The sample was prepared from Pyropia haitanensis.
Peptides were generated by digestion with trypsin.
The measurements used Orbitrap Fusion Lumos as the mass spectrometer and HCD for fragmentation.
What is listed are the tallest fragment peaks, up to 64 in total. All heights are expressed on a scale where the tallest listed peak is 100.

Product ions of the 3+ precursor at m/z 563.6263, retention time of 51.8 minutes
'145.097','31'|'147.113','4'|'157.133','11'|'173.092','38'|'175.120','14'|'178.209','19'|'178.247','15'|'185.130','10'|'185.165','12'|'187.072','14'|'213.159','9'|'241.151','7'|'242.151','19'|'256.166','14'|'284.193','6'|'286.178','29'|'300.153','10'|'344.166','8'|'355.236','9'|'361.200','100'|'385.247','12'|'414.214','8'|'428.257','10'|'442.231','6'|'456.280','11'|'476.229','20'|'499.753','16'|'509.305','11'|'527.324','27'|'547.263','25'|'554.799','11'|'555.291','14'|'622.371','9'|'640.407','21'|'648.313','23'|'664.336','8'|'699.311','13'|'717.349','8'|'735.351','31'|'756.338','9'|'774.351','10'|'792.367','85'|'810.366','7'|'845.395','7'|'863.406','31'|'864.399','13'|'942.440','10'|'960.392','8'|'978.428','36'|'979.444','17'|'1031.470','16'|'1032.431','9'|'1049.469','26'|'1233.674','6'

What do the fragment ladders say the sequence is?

The uncharged mass of the precursor at m/z 563.6263 (3+) is 1687.857 Da.

y-ion series, C-terminus onward, starting at 19.018 (water plus a proton):
y1 175.120: +156.102 = R
y2 361.200: +186.080 = W
y3 476.229: +115.029 = D
y4 547.263: +71.034 = A
y5 648.313: +101.050 = T
y6 735.351: +87.038 = S
y7 792.367: +57.016 = G
y8 863.406: +71.039 = A
y9 978.428: +115.022 = D
y10 1049.469: +71.041 = A
Step from the final y ion to the whole peptide (MH+): 639.40 = residues left unassigned

In the b series, reading runs from the N-terminus and begins at a proton (1.007):
b2 173.092: +172.085 = a gap that fits A + T (order open)
b3 286.178: +113.086 = L/I
b4 385.247: +99.069 = V
b5 456.280: +71.033 = A
b6 527.324: +71.044 = A
b7 640.407: +113.083 = L/I

These singly charged ions give only part of the sequence: {172.085}LVAALADAGSTADWR. Read L as L or I.

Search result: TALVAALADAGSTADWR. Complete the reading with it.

- TA: calculated 172.085, observed 172.085
Its calculated mass is 1687.853 Da, and the precursor gives 1687.857.

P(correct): 99%
Fragment annotation:
mz,ion
145.097,a_2
157.133,int. AL-CO
173.092,b_2
175.120,y_1
185.130,int. AL
185.165,int. LV-CO
187.072,int. AD
213.159,int. LV
242.151,int. VAA
256.166,int. AAL
286.178,b_3
355.236,int. ALVA
361.200,y_2
385.247,b_4
456.280,b_5
476.229,y_3
509.305,b_6-H2O
527.324,b_6
547.263,y_4
640.407,b_7
648.313,y_5
735.351,y_6
774.351,y_7-H2O
792.367,y_7
845.395,y_8-H2O
863.406,y_8
978.428,y_9
1031.470,y_10-H2O
1032.431,y_10-NH3
1049.469,y_10